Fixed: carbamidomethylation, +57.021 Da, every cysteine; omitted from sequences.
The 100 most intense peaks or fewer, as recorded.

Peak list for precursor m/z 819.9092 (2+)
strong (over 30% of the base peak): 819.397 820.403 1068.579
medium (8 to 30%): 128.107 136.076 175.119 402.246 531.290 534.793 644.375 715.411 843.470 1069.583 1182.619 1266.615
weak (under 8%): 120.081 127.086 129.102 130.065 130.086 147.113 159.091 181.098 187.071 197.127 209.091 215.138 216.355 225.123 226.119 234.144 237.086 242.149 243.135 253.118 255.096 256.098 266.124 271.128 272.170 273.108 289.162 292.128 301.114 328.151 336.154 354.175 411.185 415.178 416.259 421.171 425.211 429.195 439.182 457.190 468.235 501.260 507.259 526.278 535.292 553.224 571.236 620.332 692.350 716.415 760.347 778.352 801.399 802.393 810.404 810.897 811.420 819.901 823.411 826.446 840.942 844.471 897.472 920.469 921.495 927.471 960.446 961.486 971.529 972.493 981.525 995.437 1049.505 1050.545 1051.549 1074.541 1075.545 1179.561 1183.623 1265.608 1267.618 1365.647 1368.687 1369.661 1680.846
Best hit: (ac)-LDGENPQQALEINR
ID confidence: 0.75
Lower-ranked matches: anything else (confidence 0.25)
Observed mass: 1637.804 Da
Identified fragments: 128.107 a1 | 175.119 y1 | 187.071 int GE | 226.119 int PQ | 243.135 a2 | 253.118 b2-H2O | 271.128 b2 | 289.162 y2 | 301.114 int GEN | 328.151 b3 | 354.175 int PQQ | 402.246 y3 | 425.211 int PQQA | 429.195 a4 | 439.182 b4-H2O | 457.190 b4 | 526.278 y9-NH3++ | 531.290 y4 | 534.793 y9++ | 535.292 y9++ isotope | 553.224 b5-H2O | 571.236 b5 | 644.375 y5 | 715.411 y6 | 716.415 y6 isotope | 826.446 y7-NH3 | 843.470 y7 | 844.471 y7 isotope | 971.529 y8 | 995.437 b9 | 1051.549 y9-NH3 | 1068.579 y9 | 1069.583 y9 isotope | 1182.619 y10 | 1183.623 y10 isotope | 1368.687 y12

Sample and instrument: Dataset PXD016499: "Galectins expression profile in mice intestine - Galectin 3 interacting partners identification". The sample analysed here came from Mus musculus. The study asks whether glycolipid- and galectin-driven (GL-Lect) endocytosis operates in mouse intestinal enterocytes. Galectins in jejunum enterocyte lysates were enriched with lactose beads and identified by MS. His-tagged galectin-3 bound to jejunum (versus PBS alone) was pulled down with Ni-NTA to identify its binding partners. The sample: strain: C57BL/6; material: jejunum enterocytes. The digest was prepared with trypsin. Fragmentation was done with HCD.